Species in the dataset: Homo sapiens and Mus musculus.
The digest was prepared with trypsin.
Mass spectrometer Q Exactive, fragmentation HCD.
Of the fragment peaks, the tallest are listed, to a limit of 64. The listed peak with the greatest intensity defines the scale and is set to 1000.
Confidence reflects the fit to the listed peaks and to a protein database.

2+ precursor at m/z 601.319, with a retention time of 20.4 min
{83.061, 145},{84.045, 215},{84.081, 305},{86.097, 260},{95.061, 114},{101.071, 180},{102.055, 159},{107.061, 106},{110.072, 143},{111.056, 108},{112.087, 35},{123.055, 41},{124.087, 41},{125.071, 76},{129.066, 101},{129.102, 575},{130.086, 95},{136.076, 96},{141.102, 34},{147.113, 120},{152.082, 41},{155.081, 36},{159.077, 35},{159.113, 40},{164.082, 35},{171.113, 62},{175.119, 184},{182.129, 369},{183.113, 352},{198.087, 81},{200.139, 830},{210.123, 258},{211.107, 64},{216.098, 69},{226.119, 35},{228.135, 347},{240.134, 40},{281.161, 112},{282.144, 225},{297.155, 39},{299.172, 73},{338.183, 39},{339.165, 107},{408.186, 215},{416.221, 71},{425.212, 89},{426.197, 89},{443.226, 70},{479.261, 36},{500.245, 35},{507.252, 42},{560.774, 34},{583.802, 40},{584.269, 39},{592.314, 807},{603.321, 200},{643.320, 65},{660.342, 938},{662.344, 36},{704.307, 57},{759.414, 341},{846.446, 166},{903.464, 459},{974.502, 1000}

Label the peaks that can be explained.
175.119: y1 +R, 603.321: y6, 660.342: y7 +G, 759.414: y8 +V, 846.446: y9 +S, 903.464: y10 +G, 974.502: y11 +A, 228.135: b2 +QV, 299.172: b3 +A, 443.226: b5 +GS, 643.320: y7-NH3, 210.123: b2-H2O, 211.107: b2-NH3, 281.161: b3-H2O, 282.144: b3-NH3, 338.183: b4-H2O, 339.165: b4-NH3, 425.212: b5-H2O, 426.197: b5-NH3, 101.071: a1, 200.139: a2, 592.314: precursor-H2O++, 129.066: internal AG, 159.077: internal TG, 171.113: internal VA, 198.087: internal NT-H2O, 216.098: internal NT, 84.045: immonium Q-NH3, 112.087: immonium R-NH3

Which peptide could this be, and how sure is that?
QVAGSVGGNTGVR (near certain)

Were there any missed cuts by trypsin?
No missed cleavages.

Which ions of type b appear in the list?
b2, b3 and b5.

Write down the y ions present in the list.
y1, y6, y7, y8, y9, y10 and y11.